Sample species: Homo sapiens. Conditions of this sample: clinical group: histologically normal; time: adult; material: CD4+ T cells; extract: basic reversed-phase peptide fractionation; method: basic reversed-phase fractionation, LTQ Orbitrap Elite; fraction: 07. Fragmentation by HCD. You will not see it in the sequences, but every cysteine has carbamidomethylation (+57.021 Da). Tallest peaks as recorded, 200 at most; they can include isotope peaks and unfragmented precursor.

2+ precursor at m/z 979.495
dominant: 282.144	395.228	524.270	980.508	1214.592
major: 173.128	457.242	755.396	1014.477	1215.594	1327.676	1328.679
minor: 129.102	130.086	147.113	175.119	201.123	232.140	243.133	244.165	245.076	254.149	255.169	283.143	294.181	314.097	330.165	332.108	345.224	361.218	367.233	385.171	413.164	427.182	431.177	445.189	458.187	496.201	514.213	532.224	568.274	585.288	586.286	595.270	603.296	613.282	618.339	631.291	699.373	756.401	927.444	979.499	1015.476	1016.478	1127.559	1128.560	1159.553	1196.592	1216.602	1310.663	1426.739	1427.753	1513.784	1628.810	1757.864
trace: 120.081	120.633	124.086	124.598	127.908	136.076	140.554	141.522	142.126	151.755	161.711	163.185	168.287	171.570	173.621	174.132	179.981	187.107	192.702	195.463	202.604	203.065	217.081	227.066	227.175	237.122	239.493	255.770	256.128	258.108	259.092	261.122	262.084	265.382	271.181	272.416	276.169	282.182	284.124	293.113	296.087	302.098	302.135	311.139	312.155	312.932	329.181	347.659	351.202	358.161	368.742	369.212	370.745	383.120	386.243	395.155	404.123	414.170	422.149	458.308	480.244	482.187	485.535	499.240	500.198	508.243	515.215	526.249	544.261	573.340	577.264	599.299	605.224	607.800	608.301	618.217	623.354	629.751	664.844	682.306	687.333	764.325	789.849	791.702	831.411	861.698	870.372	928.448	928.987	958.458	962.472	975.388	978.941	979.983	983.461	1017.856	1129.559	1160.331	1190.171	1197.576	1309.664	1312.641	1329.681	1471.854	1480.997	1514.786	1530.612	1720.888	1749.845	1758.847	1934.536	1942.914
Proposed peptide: SIEDSVISLSGDHCIIGR, fairly confident
Calculated monoisotopic mass: 1956.9575 Da
Protein: Superoxide dismutase [Cu-Zn] (SOD1, P00441)
Location: 99-116
Measured neutral mass: 1956.975 Da
Order taken from the database: S1-I2, G11-D12
Peak annotations: 175.12: y_1, 232.14: y_2, 345.22: y_3, 458.31: y_4, 618.34: y_5, 755.40: y_6, 927.44: y_8, 1014.48: y_9, 1127.56: y_10, 1214.59: y_11, 607.80: y_11++, 1327.68: y_12, 1426.74: y_13, 1513.78: y_14, 1628.81: y_15, 201.12: b_2, 330.17: b_3, 445.19: b_4, 532.22: b_5, 631.29: b_6, 831.41: b_8, 1196.59: y_11-H2O, 1197.58: y_11-NH3, 1309.66: y_12-H2O, 312.16: b_3-H2O, 427.18: b_4-H2O, 514.21: b_5-H2O, 613.28: b_6-H2O, 173.13: a_2, 603.30: a_6, 187.11: int. SV, 203.07: int. DS, 217.08: int. ED-CO, 227.07: int. ED-H2O, 227.18: int. II, 243.13: int. IE, 245.08: int. ED, 284.12: int. DSV-H2O, 302.14: int. DSV, 314.10: int. EDS-H2O, 332.11: int. EDS, 358.16: int. IED, 431.18: int. EDSV, 174.13: a_2 13C, 515.22: b_5-H2O 13C, 608.30: y_11++ 13C, 756.40: y_6 13C, 928.45: y_8 13C, 1015.48: y_9 13C, 1016.48: y_9 13C2, 1128.56: y_10 13C, 1129.56: y_10 13C2, 1215.59: y_11 13C, 1216.60: y_11 13C2, 1310.66: y_12-H2O 13C, 1328.68: y_12 13C, 1329.68: y_12 13C2, 1427.75: y_13 13C, 1514.79: y_14 13C